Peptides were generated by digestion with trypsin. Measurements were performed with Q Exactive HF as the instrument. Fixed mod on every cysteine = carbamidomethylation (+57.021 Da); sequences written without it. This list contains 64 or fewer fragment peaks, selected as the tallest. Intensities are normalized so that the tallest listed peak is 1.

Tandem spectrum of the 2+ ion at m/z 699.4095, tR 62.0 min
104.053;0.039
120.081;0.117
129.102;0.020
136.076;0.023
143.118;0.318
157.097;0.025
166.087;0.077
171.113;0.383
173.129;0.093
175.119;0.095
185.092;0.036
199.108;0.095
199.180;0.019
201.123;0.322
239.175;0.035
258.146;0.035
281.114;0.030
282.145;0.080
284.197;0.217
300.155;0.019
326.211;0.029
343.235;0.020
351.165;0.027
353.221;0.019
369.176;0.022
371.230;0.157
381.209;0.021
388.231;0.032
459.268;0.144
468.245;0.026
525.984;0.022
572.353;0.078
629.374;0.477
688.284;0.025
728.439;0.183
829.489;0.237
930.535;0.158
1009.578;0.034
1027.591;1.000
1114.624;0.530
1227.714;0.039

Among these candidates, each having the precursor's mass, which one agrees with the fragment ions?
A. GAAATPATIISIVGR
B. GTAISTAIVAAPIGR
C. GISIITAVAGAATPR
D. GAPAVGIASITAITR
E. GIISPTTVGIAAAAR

Option: E; peptide: GIISPTTVGIAAAAR.

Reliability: 99%
Peak assignments:
y11: 1027.591
y12: 1114.624
y7: 629.374
b2: 171.113
internal-IS: 201.123
a2: 143.118
y9: 829.489
b3: 284.197
y8: 728.439
y10: 930.535
b4: 371.230
y5: 459.268
internal-PT: 199.108
y1: 175.119
internal-IS-CO: 173.129
internal-PTT-H2O: 282.145
y6: 572.353
y13: 1227.714
internal-SP: 185.092
internal-TVG: 258.146
y11-H2O: 1009.578
y4: 388.231
internal-VG: 157.097
internal-VG-CO: 129.102
a4: 343.235
b4-H2O: 353.221
internal-PTT: 300.155